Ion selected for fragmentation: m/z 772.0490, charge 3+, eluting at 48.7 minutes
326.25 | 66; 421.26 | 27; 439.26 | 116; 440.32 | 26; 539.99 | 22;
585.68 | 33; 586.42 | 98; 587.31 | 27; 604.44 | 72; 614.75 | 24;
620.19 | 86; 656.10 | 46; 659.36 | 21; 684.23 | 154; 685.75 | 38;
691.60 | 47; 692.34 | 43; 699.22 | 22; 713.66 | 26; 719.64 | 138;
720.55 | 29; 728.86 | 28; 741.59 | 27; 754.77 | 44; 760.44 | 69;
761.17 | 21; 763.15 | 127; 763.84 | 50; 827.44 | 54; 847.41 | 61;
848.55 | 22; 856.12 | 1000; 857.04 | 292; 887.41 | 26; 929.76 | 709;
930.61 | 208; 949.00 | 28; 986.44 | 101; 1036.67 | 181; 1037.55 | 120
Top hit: EITLFGESAGGNAAMLHTMVHK
Certainty: 0.90
Calculated monoisotopic mass: 2313.1246 Da
Share of listed intensity explained: 68%
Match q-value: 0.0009
Protein match: Carboxylic ester hydrolase (ACA1_183640, L8H9L6)
Fragment matches:
326.25  b3-H2O+
439.26  b4-H2O+ or b8++
586.42  b5-H2O+
587.31  b5-H2O+ M+1
604.44  b5+
620.19  y18+++
684.23  y13++
719.64  y14++
763.15  y15++
827.44  y16++
856.12  y17++
929.76  y18++
986.44  y19++
1036.67  y20++

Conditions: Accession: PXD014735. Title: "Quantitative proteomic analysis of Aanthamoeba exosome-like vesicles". Taxonomy: Acanthamoeba castellanii. The enzyme used for digestion was trypsin. The peptide ions were fragmented by CID; the mass spectrometer was LTQ Orbitrap. Fragment masses are of low resolution, good to about 0.5 m/z.